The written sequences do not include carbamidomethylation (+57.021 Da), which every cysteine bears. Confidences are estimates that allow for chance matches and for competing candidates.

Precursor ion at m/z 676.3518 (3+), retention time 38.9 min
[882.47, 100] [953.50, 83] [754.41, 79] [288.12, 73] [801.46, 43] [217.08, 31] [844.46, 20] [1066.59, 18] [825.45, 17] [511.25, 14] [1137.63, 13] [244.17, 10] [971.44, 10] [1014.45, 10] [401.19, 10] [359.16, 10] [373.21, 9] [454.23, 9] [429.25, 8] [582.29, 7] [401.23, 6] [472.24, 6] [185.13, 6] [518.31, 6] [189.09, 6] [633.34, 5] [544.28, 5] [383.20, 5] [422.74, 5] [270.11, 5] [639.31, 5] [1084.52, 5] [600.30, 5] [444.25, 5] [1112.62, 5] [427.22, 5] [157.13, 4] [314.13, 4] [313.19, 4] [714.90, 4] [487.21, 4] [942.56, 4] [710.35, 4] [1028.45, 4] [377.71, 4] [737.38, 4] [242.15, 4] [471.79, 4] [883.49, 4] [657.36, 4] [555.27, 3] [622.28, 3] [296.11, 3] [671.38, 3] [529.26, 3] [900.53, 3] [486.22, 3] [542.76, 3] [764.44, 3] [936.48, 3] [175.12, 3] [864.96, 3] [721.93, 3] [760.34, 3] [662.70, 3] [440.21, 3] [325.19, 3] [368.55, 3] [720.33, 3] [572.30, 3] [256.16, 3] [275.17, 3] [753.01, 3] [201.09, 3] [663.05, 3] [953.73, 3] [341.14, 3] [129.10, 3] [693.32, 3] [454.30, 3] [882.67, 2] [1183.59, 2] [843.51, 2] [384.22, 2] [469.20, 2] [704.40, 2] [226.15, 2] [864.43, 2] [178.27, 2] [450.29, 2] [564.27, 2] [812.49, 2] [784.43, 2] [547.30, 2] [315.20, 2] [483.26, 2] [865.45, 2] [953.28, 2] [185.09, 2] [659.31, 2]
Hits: not identified

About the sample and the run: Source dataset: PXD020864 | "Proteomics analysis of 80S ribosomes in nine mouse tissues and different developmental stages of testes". Sampled organism(s): Mus musculus. Recorded for this sample: material: kidney; time: adult; extract: 80S ribosome (monosome) proteins. Proteins were cut into peptides with trypsin. Data were collected with HCD fragmentation on Orbitrap Fusion Lumos.